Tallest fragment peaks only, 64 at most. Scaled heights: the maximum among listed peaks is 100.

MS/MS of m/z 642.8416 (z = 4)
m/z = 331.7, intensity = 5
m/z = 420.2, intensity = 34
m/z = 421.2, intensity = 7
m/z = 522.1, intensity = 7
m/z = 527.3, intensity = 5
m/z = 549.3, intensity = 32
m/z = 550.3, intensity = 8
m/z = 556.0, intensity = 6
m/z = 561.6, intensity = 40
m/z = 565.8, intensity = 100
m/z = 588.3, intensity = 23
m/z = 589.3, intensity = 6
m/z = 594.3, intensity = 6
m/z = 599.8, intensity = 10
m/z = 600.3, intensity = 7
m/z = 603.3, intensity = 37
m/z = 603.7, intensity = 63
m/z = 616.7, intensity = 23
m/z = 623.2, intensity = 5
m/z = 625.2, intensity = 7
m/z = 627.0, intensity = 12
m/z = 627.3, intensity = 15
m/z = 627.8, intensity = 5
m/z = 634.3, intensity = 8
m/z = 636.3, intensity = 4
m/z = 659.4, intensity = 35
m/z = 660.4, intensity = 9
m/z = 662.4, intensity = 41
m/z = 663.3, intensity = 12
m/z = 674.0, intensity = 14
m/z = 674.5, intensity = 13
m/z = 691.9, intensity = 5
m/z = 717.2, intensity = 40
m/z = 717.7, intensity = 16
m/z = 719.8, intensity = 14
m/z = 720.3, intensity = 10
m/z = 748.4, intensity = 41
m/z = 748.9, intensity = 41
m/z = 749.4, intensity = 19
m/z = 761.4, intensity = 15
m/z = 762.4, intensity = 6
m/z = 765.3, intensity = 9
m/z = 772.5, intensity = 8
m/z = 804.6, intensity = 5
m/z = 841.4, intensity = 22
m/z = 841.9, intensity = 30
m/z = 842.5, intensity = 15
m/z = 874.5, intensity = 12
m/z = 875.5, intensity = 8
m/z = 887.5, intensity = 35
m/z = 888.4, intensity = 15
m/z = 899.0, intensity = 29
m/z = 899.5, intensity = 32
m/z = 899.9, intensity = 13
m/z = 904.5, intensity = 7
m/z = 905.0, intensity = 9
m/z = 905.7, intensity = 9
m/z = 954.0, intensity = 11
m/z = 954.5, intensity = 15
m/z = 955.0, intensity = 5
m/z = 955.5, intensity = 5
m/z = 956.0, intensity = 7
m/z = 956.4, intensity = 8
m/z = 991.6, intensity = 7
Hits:
1) [TMTpro]-DPAALDWGGHRVDIVIESTGR [99%]
Formula: C106[13C]7H179N31[15N]2O35
Mass error: -1.7 ppm
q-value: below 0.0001
Order not shown by the fragments: D1-A3, H10-D13, E17-R21
Fragment matches: y6++ = 331.7 | y4+ or b1+ = 420.2 | y5+ = 549.3 | y5+ isotope = 550.3 | y15+++ = 561.6 | b13+++ or b8++ = 565.8 | b3+ = 588.3 | b3+ isotope = 589.3 | y16+++ = 599.8 | b14+++ = 603.7 | b4+ = 659.4 | b4+ isotope = 660.4 | y6+ = 662.4 | y6+ isotope = 663.3 | y12++ = 691.9 | y20+++ or b17+++ = 717.2 | y13++ = 719.8 | y14++ = 748.4 | y7+ = 761.4 | y7+ isotope = 762.4 | b5+ = 772.5 | y15++ = 841.9 | y8+ = 874.5 | y8+ isotope = 875.5 | b6+ = 887.5 | b6+ isotope = 888.4 | y16++ = 899.0 | b14++ = 904.5 | b15++ = 954.5 | y17++ = 956.0

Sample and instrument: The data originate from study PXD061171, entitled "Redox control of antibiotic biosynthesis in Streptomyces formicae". Organism of origin: Streptomyces formicae. Sample conditions: material: whole-cell biomass; medium: SFM agar; time: 5 days growth. Digestion protease: trypsin. The instrument was Orbitrap Eclipse, and the fragmentation method was CID. Fragment m/z values are accurate only to about 0.5.